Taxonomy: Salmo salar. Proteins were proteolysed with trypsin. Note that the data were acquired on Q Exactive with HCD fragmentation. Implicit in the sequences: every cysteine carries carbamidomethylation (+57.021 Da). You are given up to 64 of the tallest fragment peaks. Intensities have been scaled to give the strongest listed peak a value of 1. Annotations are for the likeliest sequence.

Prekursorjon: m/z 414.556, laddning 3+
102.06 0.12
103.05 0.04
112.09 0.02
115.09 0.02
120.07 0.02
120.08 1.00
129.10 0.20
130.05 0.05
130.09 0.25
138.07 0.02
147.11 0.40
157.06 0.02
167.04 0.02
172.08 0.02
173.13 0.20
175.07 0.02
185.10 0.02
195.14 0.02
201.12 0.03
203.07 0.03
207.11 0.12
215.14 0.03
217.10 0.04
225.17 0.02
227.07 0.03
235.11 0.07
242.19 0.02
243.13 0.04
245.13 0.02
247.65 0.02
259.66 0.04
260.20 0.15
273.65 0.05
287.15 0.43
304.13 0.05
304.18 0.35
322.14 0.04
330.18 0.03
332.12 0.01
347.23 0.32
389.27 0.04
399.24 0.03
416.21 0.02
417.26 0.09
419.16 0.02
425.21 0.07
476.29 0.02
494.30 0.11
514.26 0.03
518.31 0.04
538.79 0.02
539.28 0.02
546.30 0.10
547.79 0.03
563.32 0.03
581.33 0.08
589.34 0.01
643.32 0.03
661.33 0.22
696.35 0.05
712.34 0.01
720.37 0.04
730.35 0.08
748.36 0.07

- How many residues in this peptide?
  10 amino acid residues.

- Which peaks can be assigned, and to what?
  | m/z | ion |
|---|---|
| 147.11 | y(1) |
| 260.20 | y(2) |
| 347.23 | y(3) |
| 494.30 | y(4) |
| 247.65 | y(4)^2 |
| 581.33 | y(5) |
| 696.35 | y(6) |
| 547.79 | y(9)^2 |
| 304.18 | b(2) |
| 417.26 | b(3) |
| 546.30 | b(4) |
| 273.65 | b(4)^2 |
| 661.33 | b(5) |
| 748.36 | b(6) |
| 129.10 | y(1)-18 |
| 130.09 | y(1)-17 |
| 242.19 | y(2)-18 |
| 476.29 | y(4)-18 |
| 563.32 | y(5)-18 |
| 538.79 | y(9)-18^2 |
| 287.15 | b(2)-17 |
| 643.32 | b(5)-18 |
| 730.35 | b(6)-18 |
| 389.27 | a(3) |
| 518.31 | a(4) |
| 720.37 | a(6) |
| 173.13 | internal SL-28 |
| 175.07 | internal DS-28 |
| 201.12 | internal SL |
| 203.07 | internal DS |
| 207.11 | internal SF-28 |
| 215.14 | internal IE-28 |
| 217.10 | internal SF-18 |
| 235.11 | internal SF |
| 243.13 | internal IE |
| 304.13 | internal SFS-18 |
| 322.14 | internal SFS |
| 399.24 | internal RIE |
| 514.26 | internal RIED |
| 102.06 | imm. E |
| 112.09 | imm. R-17 |
| 120.08 | imm. F |

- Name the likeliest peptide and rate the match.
  FRIEDSFSLK
Certainty: 99%
Competing matches: none in contention

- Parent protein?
  Antithrombin-III (LOC106613587, A0A1S3T4H3), residues 343 to 352 (shared; other genes: 1).

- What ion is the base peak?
  m/z 120.08 = imm. F; the immonium ion of phenylalanine.

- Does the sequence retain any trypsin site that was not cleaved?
  It contains 1, located after R2.

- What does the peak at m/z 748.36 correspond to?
  Assignment for m/z 748.36: b(6), i.e. the first 6 residues (FRIEDS), charge 1+.